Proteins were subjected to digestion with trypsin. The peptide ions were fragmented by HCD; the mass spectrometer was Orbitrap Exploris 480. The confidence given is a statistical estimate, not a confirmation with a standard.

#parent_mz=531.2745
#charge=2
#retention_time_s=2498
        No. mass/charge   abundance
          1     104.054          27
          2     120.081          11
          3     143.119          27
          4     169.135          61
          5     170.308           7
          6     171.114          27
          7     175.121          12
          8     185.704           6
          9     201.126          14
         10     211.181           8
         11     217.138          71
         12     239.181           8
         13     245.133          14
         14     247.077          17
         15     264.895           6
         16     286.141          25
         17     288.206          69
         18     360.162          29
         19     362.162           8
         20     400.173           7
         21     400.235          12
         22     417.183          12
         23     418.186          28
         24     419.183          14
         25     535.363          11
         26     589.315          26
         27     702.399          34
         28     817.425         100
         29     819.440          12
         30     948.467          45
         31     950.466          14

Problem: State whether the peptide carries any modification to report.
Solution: None.

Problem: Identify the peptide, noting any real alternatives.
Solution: IMDIWDLR
Assignment confidence: very likely

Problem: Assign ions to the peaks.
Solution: 817.425: y6, 217.138: a2, 288.206: y2, 948.467: y7, 702.399: y5, 360.162: b3, 104.054: imm(M), 589.315: y4, 247.077: MD internal, 245.133: b2, 175.121: y1

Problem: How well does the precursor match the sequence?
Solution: The m/z calculates to 531.2761, so the error is -2.9 ppm.

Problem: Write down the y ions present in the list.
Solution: y1, y2, y4, y5, y6 and y7.